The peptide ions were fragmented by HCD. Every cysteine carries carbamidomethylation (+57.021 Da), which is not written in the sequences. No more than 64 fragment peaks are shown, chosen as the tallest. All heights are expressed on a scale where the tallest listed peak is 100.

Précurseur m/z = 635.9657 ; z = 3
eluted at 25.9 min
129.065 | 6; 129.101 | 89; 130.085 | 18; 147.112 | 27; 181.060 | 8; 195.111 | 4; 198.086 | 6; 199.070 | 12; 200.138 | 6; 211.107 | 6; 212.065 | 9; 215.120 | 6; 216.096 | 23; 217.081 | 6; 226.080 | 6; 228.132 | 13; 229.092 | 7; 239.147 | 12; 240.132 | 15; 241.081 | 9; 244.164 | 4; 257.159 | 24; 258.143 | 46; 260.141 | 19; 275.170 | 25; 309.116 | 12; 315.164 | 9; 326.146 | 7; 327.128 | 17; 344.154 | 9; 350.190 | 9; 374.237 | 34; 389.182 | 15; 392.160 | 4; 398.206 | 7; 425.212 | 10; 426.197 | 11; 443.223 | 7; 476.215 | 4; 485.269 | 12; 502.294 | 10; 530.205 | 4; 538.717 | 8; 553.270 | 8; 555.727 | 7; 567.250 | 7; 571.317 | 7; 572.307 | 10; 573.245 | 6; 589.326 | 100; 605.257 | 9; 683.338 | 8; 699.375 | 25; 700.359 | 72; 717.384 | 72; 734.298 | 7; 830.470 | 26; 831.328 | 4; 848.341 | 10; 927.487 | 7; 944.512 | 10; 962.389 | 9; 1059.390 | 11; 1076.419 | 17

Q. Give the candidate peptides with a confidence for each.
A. MKQ(+0.98)SEENNNLQSQVQK - very high

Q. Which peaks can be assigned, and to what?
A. 147.112 = y1, 275.170 = y2, 374.237 = y3, 502.294 = y4, 589.326 = y5, 717.384 = y6, 830.470 = y7, 944.512 = y8, 260.141 = b2, 389.182 = b3, 476.215 = b4, 605.257 = b5, 734.298 = b6, 848.341 = b7, 962.389 = b8, 1076.419 = b9, 538.717 = b9^2, 129.101 = y1-H2O, 130.085 = y1-NH3, 257.159 = y2-H2O, 258.143 = y2-NH3, 485.269 = y4-NH3, 571.317 = y5-H2O, 699.375 = y6-H2O, 700.359 = y6-NH3, 350.190 = y6-H2O^2, 927.487 = y8-NH3, 1059.390 = b9-NH3, 530.205 = b9-NH3^2, 198.086 = int. QS-H2O, 199.070 = int. Q(+0.98)S-H2O, 200.138 = int. NL-CO, 216.096 = int. QS, 217.081 = int. Q(+0.98)S, 228.132 = int. NL, 229.092 = int. NN, 315.164 = int. SQV, 326.146 = int. QSQ-H2O, 344.154 = int. QSQ, 443.223 = int. NLQS

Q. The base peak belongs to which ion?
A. At m/z 589.326: y5, corresponding to the last 5 residues (SQVQK), charge 1+.

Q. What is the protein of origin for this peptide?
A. Retrotransposon-derived protein PEG10 (PEG10, Q86TG7), residues 21 to 36.